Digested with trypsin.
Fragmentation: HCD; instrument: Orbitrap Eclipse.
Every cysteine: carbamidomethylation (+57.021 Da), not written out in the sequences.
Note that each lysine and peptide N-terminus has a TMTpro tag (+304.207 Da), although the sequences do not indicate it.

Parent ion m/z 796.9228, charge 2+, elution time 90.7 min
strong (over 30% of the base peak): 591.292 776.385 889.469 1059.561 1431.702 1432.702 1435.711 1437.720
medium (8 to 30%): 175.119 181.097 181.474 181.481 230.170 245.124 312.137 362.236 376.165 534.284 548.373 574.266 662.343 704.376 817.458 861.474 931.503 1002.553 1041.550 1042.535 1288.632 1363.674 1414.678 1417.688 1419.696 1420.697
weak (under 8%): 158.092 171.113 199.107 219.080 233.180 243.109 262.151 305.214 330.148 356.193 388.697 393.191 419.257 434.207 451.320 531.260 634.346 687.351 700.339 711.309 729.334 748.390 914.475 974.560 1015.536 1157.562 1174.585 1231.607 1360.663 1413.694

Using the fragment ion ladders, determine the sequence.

For the precursor at m/z 796.9228 in charge state 2+, the neutral mass is 1591.831 Da.

y fragments, read from the C-terminus, starting with one water and one proton (19.018):
y1 175.119: +156.101 = R
y2 262.151: +87.032 = S
y3 393.191: +131.040 = M
y5 591.292: +198.101 = a gap that may be P + T (this step gives no order)
y6 704.376: +113.084 = L/I
y7 817.458: +113.082 = L/I
y8 931.503: +114.045 = N
y9 1059.561: +128.058 = Q
y10 1174.585: +115.024 = D
y11 1231.607: +57.022 = G
Subtracting the last y ion from MH+: 361.23 = G with the terminal +304.21

We read the b series from the N-terminus, starting from a proton (1.007):
b1 362.236: +361.229 = G with the terminal +304.21
b2 419.257: +57.021 = G
b3 534.284: +115.027 = D
b4 662.343: +128.059 = Q
b5 776.385: +114.042 = N
b6 889.469: +113.084 = L/I
b7 1002.553: +113.084 = L/I

Result: GGDQNLL<gap 198.101>MSR, incomplete where a mass is shown. L stands for leucine or isoleucine, which have the same mass.

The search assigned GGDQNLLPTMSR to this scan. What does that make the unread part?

The gap of 198.101 is PT, calculated 198.100.
The peptide's calculated mass is 1591.831 Da.

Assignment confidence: near certain
Fragment ions: 158.092 = y1-NH3 | 171.113 = int. PT-CO | 175.119 = y1 | 181.097 = int. PT-H2O | 199.107 = int. PT | 219.080 = int. MS | 243.109 = int. QN | 245.124 = y2-NH3 | 262.151 = y2 | 305.214 = intact tag | 312.137 = int. PTM-H2O | 330.148 = int. PTM | 356.193 = int. QNL | 362.236 = b1 | 376.165 = y3-NH3 | 393.191 = y3 | 419.257 = b2 | 534.284 = b3 | 574.266 = y5-NH3 | 591.292 = y5 | 634.346 = a4 | 662.343 = b4 | 687.351 = y6-NH3 | 704.376 = y6 | 748.390 = a5 | 776.385 = b5 | 817.458 = y7 | 861.474 = a6 | 889.469 = b6 | 914.475 = y8-NH3 | 931.503 = y8 | 974.560 = a7 | 1002.553 = b7 | 1041.550 = y9-H2O | 1042.535 = y9-NH3 | 1059.561 = y9 | 1157.562 = y10-NH3 | 1174.585 = y10 | 1231.607 = y11